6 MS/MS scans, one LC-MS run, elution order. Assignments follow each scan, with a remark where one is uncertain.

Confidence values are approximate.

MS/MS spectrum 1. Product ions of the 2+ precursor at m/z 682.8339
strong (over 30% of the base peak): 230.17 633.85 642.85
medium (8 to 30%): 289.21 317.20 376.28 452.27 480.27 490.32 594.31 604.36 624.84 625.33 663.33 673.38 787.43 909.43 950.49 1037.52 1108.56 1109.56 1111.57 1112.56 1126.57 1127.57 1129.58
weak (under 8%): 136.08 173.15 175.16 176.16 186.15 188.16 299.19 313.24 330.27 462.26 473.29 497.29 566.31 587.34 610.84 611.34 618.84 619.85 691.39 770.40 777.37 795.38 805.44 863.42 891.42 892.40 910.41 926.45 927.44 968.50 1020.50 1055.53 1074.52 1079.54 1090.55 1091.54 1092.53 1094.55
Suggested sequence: [+229.1629]-SYNS[+79.9663]NNK[+229.1629] (confident)
Mass error: -0.5 ppm
Intensity explained: 50%
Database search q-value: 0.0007
Fragment matches: 633.85 = prec-98^2, 230.17 = whole tag, 317.20 = b1, 376.28 = y1, 594.31 = b3, 480.27 = b2, 673.38 = y4-98, 787.43 = y5-98, 604.36 = y3, 490.32 = y2, 663.33 = b4-98, 289.21 = a1, 452.27 = a2, 950.49 = y6-98, 891.42 = b6-98, 566.31 = a3, 777.37 = b5-98, 587.34 = y3-17, 136.08 = imm(Y), 473.29 = y2-17, 462.26 = b2-18

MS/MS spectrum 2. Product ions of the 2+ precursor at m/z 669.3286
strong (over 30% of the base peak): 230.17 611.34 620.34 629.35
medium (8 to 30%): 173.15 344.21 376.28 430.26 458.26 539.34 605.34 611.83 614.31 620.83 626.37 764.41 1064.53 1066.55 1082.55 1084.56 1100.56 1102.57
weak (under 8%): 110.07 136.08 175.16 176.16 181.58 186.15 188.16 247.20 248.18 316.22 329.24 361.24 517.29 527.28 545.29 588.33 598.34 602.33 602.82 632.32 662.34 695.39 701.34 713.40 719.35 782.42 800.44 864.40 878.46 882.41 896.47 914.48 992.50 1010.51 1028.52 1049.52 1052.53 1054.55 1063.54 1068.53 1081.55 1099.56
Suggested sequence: [+229.1629]-NNSS[+79.9663]SYK[+229.1629] (likely); alternatively [+229.1629]-NNSSS[+79.9663]YK[+229.1629] (unlikely); alternatively [+229.1629]-NNS[+79.9663]SSYK[+229.1629] (unlikely)
The site of the modification is ambiguous.
Fragment matches, assuming the first: 230.17 = whole tag, 620.34 = prec-98^2, 376.28 = y1, 344.21 = b1, 458.26 = b2, 626.37 = y3, 430.26 = a2, 614.31 = b4-98, 539.34 = y2, 545.29 = b3, 695.39 = y4-98, 136.08 = imm(Y), 316.22 = a1, 782.42 = y5-98, 517.29 = a3, 864.40 = b6-98, 896.47 = y6-98, 701.34 = b5-98, 527.28 = b3-18

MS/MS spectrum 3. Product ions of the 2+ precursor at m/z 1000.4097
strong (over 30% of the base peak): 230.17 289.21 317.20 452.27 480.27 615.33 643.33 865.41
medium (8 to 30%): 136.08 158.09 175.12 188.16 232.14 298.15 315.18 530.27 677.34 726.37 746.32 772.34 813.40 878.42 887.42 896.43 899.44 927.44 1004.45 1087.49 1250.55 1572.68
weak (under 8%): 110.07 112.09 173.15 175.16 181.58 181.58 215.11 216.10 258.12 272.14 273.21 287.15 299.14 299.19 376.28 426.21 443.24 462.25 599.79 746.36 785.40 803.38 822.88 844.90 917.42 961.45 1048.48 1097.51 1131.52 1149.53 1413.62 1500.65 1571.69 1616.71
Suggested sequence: [+229.1629]-SYYM[+15.9949]S[+79.9663]NTSFSQM[+15.9949]GR (possible); alternatively [+229.1629]-SYYM[+15.9949]SNT[+79.9663]SFSQM[+15.9949]GR (unlikely); alternatively [+229.1629]-SYYM[+15.9949]SNTS[+79.9663]FSQM[+15.9949]GR (unlikely); alternatively [+229.1629]-SYYM[+15.9949]SNTSFS[+79.9663]QM[+15.9949]GR (unlikely)
The site of the modification is ambiguous.
Fragment matches, assuming the first: 230.17 = whole tag, 615.33 = a3, 317.20 = b1, 452.27 = a2, 480.27 = b2, 643.33 = b3, 289.21 = a1, 865.41 = y8-64, 726.37 = b4-64, 232.14 = y2, 175.12 = y1, 158.09 = y1-17, 677.34 = y6-64, 136.08 = imm(Y), 530.27 = y5-64, 315.18 = y3-64, 443.24 = y4-64, 462.25 = b2-18, 216.10 = int. NT, 215.11 = y2-17, 112.09 = imm(R-17)

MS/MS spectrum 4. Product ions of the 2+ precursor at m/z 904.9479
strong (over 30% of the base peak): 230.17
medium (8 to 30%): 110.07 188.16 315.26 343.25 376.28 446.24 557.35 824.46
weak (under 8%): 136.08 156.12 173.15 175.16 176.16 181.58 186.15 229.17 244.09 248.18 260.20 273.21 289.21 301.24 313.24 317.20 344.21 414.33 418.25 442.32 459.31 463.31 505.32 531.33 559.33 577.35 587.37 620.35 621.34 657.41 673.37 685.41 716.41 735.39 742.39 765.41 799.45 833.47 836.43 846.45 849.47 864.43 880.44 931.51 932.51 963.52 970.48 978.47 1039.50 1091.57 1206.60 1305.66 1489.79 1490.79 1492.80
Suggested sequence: [+229.1629]-LVDQYT[+79.9663]EQM[+15.9949]K[+229.1629] (probable); alternatively [+229.1629]-LVDQY[+79.9663]TEQM[+15.9949]K[+229.1629] (unlikely)
The site of the modification is ambiguous.
Mass error: -1.1 ppm
Intensity explained: 51%
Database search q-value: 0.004
Fragment matches, assuming the first: 230.17 = whole tag, 343.25 = b1, 557.35 = b3, 376.28 = y1, 315.26 = a1, 442.32 = b2, 685.41 = b4, 459.31 = y2-64, 136.08 = imm(Y), 587.37 = y3-64, 414.33 = a2, 657.41 = a4, 716.41 = y4-64, 932.51 = b6-98+i, 931.51 = b6-98

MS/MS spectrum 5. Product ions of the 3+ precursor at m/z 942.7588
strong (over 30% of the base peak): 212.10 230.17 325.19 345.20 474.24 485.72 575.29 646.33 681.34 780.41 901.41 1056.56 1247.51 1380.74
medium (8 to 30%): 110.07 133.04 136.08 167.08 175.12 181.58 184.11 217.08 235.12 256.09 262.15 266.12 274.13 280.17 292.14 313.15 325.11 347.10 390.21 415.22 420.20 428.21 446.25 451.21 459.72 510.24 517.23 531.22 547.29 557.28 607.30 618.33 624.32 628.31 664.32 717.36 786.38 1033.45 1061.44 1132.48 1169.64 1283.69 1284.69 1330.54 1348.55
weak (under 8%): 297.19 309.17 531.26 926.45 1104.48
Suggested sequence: [+229.1629]-DETAAS[+79.9663]DC[+57.0215]ADTPNILYVGPHQSR (confident)
Mass error: +0.5 ppm
Intensity explained: 83%
Fragment matches: 212.10 = int. PN, 646.33 = b4, 681.34 = y6, 901.41 = b7-98, 575.29 = b3, 1056.56 = y9, 780.41 = y7, 325.19 = int. PNI, 230.17 = whole tag, 474.24 = b2, 1247.51 = b10-98, 1380.74 = y12, 345.20 = b1, 717.36 = b5, 624.32 = y5, 184.11 = int. PN-28, 235.12 = int. PH, 618.33 = a4, 664.32 = y6-17, 110.07 = imm(H), 1061.44 = b8-98, 133.04 = imm(C(cam)), 786.38 = b6-98, 217.08 = int. DT, 266.12 = int. HQ, 390.21 = y3, 1348.55 = b11-98, 1132.48 = b9-98, 136.08 = imm(Y), 292.14 = int. GPH, 547.29 = a3, 446.25 = a2, 175.12 = y1, 557.28 = b3-18, 628.31 = b4-18, 262.15 = y2, 1284.69 = y11+i, 1169.64 = y10, 420.20 = int. GPHQ, 347.10 = int. DC[+57.0215]A, 607.30 = y5-17, 313.15 = int. TPN, 510.24 = y4-17, 1283.69 = y11, 926.45 = y8-17

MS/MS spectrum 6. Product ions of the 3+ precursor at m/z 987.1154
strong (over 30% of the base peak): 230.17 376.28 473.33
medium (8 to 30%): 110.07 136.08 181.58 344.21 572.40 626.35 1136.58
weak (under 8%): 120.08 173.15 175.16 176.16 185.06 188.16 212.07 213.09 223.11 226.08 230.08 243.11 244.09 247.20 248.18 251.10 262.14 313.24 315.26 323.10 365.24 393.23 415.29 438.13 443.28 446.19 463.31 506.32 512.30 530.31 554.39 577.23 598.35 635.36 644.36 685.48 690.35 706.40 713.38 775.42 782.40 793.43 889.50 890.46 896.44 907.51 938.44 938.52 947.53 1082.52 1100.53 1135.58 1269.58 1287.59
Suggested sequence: [+229.1629]-NVSNS[+79.9663]S[+79.9663]NFGGEASYDNNQIVPK[+229.1629] (possible); alternatively [+229.1629]-NVSNS[+79.9663]SNFGGEAS[+79.9663]YDNNQIVPK[+229.1629] (unlikely); alternatively [+229.1629]-NVSNSS[+79.9663]NFGGEAS[+79.9663]YDNNQIVPK[+229.1629] (unlikely); alternatively [+229.1629]-NVSNS[+79.9663]SNFGGEASY[+79.9663]DNNQIVPK[+229.1629] (unlikely)
The site of the modification is ambiguous.
Fragment matches, assuming the first: 473.33 = y2, 230.17 = whole tag, 376.28 = y1, 572.40 = y3, 136.08 = imm(Y), 344.21 = b1, 626.35 = b4-18, 443.28 = b2, 685.48 = y4, 512.30 = b3-18, 230.08 = int. DN, 120.08 = imm(F), 415.29 = a2, 223.11 = int. SY-28, 243.11 = int. NQ, 251.10 = int. SY, 713.38 = b5-98, 530.31 = b3, 244.09 = int. GGE, 226.08 = int. GGE-18, 644.36 = b4, 554.39 = y3-18

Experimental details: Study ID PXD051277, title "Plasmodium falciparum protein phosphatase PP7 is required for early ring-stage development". Source organism: Plasmodium falciparum 3D7. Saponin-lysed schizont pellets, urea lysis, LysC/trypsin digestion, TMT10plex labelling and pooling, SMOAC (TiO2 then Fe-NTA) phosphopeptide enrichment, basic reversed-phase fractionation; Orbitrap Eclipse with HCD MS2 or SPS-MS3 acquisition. Experimental condition: strain: 3D7 DiCre PP7-HA:loxP; material: schizonts (saponin-lysed parasite pellet); medium: RPMI 1640 with Albumax II in human erythrocytes; extract: SMOAC phosphopeptide enrichment, basic reversed-phase fractionation; tmt channels: vehicle (DMSO) vs rapamycin-induced PP7 disruption, 5 each; fraction: fraction 4. enzyme=trypsin. Measured on Orbitrap Eclipse (HCD).